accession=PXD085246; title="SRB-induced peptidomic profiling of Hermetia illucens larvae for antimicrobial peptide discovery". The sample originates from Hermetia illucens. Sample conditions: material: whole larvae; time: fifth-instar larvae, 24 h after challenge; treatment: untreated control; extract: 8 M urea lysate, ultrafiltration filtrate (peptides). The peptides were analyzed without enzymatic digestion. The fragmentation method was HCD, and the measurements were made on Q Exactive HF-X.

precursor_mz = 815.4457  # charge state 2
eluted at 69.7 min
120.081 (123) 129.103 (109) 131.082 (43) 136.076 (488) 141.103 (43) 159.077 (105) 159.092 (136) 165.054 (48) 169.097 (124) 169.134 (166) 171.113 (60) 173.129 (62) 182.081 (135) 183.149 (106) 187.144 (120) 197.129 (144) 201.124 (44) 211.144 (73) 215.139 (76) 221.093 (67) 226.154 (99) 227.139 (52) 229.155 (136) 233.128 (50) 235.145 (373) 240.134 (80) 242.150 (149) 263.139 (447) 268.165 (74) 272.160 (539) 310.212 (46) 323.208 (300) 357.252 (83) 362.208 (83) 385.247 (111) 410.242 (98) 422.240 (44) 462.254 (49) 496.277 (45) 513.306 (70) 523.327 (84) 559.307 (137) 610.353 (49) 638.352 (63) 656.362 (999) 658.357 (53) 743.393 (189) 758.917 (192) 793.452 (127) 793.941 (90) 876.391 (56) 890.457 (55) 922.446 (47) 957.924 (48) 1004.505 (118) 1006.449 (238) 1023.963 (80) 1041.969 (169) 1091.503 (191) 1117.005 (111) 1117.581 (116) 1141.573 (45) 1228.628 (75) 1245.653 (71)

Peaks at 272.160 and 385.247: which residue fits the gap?
The spacing of 113.087 matches leucine or isoleucine (L/I), whose residue mass is 113.084.

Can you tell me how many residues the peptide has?
Peptide length = 15 residues.

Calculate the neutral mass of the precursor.
Take the m/z, subtract 1.00728, multiply what remains by 2, and you get 1628.877 Da.

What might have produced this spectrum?
TGLIQLNFSPPKSLD [99%]

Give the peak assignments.
462.254 [y(4)]; 559.307 [y(5)]; 656.362 [y(6)]; 743.393 [y(7)]; 890.457 [y(8)]; 1004.505 [y(9)]; 1117.581 [y(10)]; 1245.653 [y(11)]; 159.077 [b(2)]; 272.160 [b(3)]; 385.247 [b(4)]; 513.306 [b(5)]; 638.352 [y(6)-H2O]; 1228.628 [y(11)-NH3]; 496.277 [b(5)-NH3]; 131.082 [a(2)]; 357.252 [a(4)]; 323.208 [PPK internal]; 410.242 [SPPK internal]; 523.327 [PPKSL internal]; 120.081 [imm(F)]